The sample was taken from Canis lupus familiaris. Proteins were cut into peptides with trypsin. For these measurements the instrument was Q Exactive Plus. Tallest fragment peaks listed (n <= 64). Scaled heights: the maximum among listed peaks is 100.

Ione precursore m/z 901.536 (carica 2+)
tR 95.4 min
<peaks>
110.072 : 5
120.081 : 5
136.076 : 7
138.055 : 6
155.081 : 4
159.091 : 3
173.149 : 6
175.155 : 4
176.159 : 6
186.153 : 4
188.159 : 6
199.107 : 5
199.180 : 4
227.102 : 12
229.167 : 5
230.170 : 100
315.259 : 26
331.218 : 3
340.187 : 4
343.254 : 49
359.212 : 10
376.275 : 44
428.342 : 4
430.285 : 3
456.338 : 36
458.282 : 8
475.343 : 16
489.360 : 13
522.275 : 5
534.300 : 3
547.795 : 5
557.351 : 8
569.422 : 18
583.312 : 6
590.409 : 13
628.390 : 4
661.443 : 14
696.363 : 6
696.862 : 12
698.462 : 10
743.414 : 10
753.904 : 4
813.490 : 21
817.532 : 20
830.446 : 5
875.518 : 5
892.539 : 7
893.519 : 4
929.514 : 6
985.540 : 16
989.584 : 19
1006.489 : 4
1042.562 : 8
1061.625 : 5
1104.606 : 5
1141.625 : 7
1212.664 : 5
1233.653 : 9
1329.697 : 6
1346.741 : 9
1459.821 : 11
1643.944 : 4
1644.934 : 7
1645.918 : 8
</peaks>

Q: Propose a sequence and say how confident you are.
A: [TMT6plex]-ILIEDGN[Deamidated]GVATLK[TMT6plex] - 0.98

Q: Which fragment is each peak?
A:
230.17 intact tag
343.25 b1+
376.28 y1+
456.34 b2+
315.26 a1+
813.49 b5+
817.53 y6+
989.58 y8+
569.42 b3+
985.54 b7+
661.44 y4+
489.36 y2+
590.41 y3+
1459.82 y12+
698.46 b4+
1233.65 y10+
1346.74 y11+
1042.56 b8+
1141.63 b9+
892.54 parent-H2O++
1104.61 y9+
1212.66 b10+
428.34 a2+

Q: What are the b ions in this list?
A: b1, b2, b3, b4, b5, b7, b8, b9 and b10.